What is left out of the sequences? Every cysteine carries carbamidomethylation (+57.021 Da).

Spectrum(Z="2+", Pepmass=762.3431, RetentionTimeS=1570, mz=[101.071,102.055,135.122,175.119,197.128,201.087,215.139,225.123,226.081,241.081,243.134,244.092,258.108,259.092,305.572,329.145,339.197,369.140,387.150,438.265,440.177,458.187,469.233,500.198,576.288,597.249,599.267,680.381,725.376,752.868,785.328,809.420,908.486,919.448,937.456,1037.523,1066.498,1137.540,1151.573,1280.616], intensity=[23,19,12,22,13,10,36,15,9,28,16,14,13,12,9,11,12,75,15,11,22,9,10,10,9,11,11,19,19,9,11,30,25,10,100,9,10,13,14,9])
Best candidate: EEQAEPDGTEVADK(+6) (confidence 99%)
Elemental formula: C55[13C]6H96N16O29
Precursor error: -0.9 ppm
Intensity explained: 62%
Cleavages seen: 7 of 13
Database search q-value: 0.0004
Fragment ions:
  101.071 Imm-Q
  102.055 a1
  135.122 y1-H2O
  201.087 int(AE)
  241.081 b2-H2O
  258.108 int(EQ)
  259.092 b2
  329.145 int(EQA)
  339.197 y3
  369.140 b3-H2O
  387.150 b3
  438.265 y4
  440.177 b4-H2O
  458.187 b4
  469.233 y9(2+)
  500.198 int(PDGTE)
  599.267 int(PDGTEV)
  725.376 y7
  919.448 y9-H2O
  937.456 y9
  1066.498 y10
  1137.540 y11

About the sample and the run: Source species: Mus musculus. Experimental condition: treatment: pulsed SILAC heavy lysine diet. The digestion used trypsin. Fragment ions were generated by HCD.